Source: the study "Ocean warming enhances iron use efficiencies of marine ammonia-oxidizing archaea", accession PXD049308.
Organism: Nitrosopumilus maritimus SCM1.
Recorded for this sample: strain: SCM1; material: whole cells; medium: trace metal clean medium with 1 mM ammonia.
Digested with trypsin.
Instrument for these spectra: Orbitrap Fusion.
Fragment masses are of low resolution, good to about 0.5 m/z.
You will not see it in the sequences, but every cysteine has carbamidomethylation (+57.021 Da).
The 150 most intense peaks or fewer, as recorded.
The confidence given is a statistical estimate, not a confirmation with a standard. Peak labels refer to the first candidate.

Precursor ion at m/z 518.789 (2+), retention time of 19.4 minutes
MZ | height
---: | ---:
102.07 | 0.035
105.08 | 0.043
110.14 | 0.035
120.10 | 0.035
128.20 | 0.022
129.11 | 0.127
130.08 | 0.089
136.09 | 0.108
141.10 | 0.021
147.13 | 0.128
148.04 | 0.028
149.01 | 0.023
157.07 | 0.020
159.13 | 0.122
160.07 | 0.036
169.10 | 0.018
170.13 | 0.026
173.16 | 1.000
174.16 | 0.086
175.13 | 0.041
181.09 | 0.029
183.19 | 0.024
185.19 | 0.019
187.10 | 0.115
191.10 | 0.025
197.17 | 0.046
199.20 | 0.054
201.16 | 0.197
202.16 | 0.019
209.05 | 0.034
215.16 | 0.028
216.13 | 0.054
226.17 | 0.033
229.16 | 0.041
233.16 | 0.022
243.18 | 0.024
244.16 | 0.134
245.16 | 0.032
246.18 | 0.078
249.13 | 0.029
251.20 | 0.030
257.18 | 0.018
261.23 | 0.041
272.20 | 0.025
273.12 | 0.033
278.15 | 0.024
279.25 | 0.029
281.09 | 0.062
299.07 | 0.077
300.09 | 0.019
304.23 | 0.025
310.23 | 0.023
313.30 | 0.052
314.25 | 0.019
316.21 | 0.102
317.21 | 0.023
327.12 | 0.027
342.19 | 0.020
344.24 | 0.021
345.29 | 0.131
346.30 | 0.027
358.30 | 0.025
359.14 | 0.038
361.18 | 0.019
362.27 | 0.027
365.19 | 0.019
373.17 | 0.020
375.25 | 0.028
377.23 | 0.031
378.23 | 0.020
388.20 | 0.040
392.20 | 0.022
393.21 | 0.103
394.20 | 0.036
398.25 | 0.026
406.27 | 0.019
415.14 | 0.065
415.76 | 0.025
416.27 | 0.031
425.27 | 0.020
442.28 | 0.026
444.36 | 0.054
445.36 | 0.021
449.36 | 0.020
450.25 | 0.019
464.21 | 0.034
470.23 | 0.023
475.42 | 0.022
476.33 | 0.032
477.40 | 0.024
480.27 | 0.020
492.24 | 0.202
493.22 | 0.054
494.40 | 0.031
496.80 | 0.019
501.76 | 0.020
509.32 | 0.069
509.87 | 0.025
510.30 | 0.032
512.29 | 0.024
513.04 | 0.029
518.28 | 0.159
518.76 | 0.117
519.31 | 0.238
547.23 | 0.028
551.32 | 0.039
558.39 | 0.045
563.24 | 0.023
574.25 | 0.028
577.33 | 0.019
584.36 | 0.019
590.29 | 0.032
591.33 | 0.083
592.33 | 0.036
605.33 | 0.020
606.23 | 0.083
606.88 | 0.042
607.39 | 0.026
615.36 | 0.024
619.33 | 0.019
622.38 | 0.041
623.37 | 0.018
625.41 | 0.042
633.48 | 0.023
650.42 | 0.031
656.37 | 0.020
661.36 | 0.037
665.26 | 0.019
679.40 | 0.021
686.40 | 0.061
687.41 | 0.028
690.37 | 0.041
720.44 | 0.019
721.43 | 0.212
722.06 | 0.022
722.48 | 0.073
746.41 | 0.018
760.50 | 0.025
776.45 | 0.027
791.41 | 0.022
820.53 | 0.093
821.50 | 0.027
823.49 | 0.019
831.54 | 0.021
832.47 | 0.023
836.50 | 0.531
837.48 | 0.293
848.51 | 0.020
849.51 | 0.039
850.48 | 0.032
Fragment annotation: 129.11 y1-H2O, 136.09 Y immonium, 147.13 y1, 173.16 a2, 183.19 b2-H2O, 201.16 b2, 246.18 y2, 316.21 b3, 345.29 y3, 444.36 y4, 445.36 y4 13C, 558.39 y5, 721.43 y6, 791.41 b7, 836.50 y7, 837.48 y7 13C
Peptide matches:
1. SLDYNVVVK (high)
Mods: none
Monoisotopic mass: 1035.5601 Da
Share of listed intensity explained: 37%
Neutral mass: 1035.563 Da
Stretches of unproven order: S1-L2